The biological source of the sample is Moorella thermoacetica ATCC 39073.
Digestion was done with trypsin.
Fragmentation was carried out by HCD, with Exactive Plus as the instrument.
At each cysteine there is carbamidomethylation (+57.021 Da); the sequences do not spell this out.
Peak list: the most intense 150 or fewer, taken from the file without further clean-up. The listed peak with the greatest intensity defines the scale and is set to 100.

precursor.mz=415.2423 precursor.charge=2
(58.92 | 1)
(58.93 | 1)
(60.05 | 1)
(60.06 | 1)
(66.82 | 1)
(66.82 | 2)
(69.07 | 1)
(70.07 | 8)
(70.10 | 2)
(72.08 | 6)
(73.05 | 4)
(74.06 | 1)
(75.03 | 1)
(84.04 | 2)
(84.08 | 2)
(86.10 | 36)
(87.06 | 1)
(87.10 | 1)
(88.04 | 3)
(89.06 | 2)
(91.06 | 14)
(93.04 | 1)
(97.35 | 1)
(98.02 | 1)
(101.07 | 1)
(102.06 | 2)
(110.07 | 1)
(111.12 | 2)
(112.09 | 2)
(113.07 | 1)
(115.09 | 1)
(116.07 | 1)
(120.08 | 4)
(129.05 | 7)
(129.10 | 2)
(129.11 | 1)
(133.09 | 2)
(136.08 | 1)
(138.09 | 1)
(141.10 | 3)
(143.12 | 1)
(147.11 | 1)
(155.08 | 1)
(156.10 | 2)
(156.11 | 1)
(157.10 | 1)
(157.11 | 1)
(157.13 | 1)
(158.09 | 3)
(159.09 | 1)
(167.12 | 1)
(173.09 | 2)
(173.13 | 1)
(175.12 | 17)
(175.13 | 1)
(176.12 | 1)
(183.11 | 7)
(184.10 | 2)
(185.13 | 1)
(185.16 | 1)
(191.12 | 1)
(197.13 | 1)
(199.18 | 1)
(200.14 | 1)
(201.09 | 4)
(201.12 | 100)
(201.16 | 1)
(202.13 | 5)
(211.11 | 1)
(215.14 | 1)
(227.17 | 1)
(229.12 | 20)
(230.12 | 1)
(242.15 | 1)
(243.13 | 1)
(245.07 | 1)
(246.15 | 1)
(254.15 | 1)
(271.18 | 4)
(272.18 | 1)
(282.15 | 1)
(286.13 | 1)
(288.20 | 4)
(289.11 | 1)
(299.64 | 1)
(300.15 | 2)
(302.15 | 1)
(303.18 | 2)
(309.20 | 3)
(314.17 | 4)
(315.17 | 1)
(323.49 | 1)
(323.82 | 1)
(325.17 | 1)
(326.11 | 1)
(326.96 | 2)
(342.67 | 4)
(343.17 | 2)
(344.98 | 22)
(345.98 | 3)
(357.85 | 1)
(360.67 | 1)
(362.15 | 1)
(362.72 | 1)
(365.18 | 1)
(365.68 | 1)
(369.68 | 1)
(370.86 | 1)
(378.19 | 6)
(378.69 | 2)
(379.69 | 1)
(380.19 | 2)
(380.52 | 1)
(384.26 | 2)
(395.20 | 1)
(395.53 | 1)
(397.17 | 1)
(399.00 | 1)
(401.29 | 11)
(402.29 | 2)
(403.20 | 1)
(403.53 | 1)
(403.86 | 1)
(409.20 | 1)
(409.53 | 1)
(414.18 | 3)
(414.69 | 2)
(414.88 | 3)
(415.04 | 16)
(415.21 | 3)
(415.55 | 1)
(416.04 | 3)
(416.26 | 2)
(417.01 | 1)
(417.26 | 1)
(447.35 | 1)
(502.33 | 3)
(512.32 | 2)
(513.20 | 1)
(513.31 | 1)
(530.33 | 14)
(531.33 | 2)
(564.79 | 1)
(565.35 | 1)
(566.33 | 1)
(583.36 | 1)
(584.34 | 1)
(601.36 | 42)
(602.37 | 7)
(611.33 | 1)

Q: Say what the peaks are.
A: y1 +R at 175.12, y2 +L at 288.20, y3 +L at 401.29, y4 +E at 530.33, y5 +A at 601.36, b2 +DL at 229.12, b3 +A at 300.15, y1-H2O at 157.11, y1-NH3 at 158.09, y2-NH3 at 271.18, y3-NH3 at 384.26, y4-H2O at 512.32, y4-NH3 at 513.31, y5-H2O at 583.36, y5-NH3 at 584.34, b2-H2O at 211.11, b3-H2O at 282.15, a1 at 88.04, a2 at 201.12, int(LA-CO) at 157.13, int(AE-CO) at 173.09, int(LA) at 185.13, int(LL-CO) at 199.18, int(AE) at 201.09, int(EL-CO) at 215.14, int(LL) at 227.17, int(EL) at 243.13, int(LAE) at 314.17, immonium E-H2O at 84.04, immonium L/I at 86.10, immonium E at 102.06, immonium R-NH3 at 112.09, immonium L/I isotope at 87.10, y1 isotope at 176.12, a2 isotope at 202.13, b2 isotope at 230.12, y2-NH3 isotope at 272.18, int(LAE) isotope at 315.17, y3 isotope at 402.29, y4 isotope at 531.33, y5 isotope at 602.37

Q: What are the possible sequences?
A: DLAELLR 99%

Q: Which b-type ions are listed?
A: b2 and b3.